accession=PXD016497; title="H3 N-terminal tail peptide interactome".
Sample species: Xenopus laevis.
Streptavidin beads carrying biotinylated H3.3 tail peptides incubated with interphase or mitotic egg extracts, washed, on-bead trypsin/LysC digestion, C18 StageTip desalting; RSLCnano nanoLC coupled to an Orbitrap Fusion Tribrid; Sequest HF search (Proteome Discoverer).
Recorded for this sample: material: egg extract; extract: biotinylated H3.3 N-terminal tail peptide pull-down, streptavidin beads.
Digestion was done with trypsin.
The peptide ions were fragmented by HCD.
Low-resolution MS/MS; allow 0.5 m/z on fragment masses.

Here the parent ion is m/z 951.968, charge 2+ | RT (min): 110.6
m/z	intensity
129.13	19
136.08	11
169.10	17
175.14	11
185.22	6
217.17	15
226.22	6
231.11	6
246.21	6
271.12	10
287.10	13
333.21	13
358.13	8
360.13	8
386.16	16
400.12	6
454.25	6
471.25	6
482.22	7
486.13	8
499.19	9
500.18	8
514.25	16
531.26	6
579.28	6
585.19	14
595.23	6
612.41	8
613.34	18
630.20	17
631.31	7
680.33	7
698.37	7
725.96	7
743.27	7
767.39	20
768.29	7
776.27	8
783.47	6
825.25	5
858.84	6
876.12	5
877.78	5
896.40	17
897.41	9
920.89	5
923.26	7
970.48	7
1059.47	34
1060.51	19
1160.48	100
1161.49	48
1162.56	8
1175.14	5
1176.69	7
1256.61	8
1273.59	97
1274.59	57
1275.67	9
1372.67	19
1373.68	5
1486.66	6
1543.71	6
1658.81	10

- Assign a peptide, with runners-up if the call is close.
  - LMDGNVITYESTFVSAR	99%

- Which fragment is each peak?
  1160.48: y10; 1273.59: y11; 1274.59: y11 iso1; 1161.49: y10 iso1; 1059.47: y9; 767.39: y7; 1372.67: y12; 1060.51: y9 iso1; 613.34: b6-NH3; 630.20: b6; 896.40: y8; 514.25: b5-NH3; 217.17: a2; 333.21: y3; 136.08: Imm-Y; 175.14: y1; 1658.81: y15; 897.41: y8 iso1; 360.13: b3; 1256.61: y11-NH3; 680.33: y6; 743.27: b7; 768.29: y7 iso1; 631.31: b6 iso1; 1543.71: y14; 531.26: b5; 400.12: b4-NH3; 1486.66: y13; 579.28: y5; 246.21: y2; 1373.68: y12 iso1

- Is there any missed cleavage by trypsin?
  No, none.